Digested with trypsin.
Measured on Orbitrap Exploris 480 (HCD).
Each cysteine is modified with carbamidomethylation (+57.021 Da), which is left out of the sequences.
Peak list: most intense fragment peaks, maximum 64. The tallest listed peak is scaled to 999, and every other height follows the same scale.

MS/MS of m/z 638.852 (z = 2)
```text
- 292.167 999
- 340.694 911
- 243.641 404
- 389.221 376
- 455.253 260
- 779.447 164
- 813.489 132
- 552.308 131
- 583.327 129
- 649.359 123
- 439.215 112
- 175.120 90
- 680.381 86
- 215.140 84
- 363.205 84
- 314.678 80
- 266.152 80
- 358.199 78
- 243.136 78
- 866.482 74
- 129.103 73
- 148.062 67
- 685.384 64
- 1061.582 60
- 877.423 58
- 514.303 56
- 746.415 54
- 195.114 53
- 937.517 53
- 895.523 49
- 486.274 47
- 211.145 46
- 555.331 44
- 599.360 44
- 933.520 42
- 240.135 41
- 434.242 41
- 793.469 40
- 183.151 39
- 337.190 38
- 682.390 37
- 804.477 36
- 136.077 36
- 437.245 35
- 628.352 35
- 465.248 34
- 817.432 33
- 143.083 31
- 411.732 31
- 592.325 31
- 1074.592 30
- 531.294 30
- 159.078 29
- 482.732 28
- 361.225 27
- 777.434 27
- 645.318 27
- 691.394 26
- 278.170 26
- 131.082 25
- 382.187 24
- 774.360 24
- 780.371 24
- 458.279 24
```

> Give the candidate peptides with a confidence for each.
1) AAPPPPPPPPPLE: 0.99

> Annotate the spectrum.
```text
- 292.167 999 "?"
- 340.694 911 "?"
- 243.641 404 "?"
- 389.221 376 "?"
- 455.253 260 "y4"
- 779.447 164 "?"
- 813.489 132 "?"
- 552.308 131 "y5"
- 583.327 129 "?"
- 649.359 123 "y6"
- 439.215 112 "?"
- 175.120 90 "?"
- 680.381 86 "?"
- 215.140 84 "?"
- 363.205 84 "?"
- 314.678 80 "?"
- 266.152 80 "?"
- 358.199 78 "y3"
- 243.136 78 "y2-H2O"
- 866.482 74 "?"
- 129.103 73 "?"
- 148.062 67 "y1"
- 685.384 64 "?"
- 1061.582 60 "?"
- 877.423 58 "?"
- 514.303 56 "?"
- 746.415 54 "y7"
- 195.114 53 "?"
- 937.517 53 "?"
- 895.523 49 "?"
- 486.274 47 "?"
- 211.145 46 "?"
- 555.331 44 "?"
- 599.360 44 "?"
- 933.520 42 "?"
- 240.135 41 "b3"
- 434.242 41 "b5"
- 793.469 40 "?"
- 183.151 39 "?"
- 337.190 38 "b4"
- 682.390 37 "?"
- 804.477 36 "?"
- 136.077 36 "?"
- 437.245 35 "y4-H2O"
- 628.352 35 "b7"
- 465.248 34 "?"
- 817.432 33 "?"
- 143.083 31 "b2"
- 411.732 31 "?"
- 592.325 31 "?"
- 1074.592 30 "?"
- 531.294 30 "b6"
- 159.078 29 "?"
- 482.732 28 "?"
- 361.225 27 "?"
- 777.434 27 "?"
- 645.318 27 "?"
- 691.394 26 "?"
- 278.170 26 "?"
- 131.082 25 "?"
- 382.187 24 "?"
- 774.360 24 "?"
- 780.371 24 "?"
- 458.279 24 "?"
```

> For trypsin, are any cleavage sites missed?
Missed sites: 0.

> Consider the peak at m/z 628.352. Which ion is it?
The peak at m/z 628.352 is b7: the first 7 residues (AAPPPPP), charge 1+.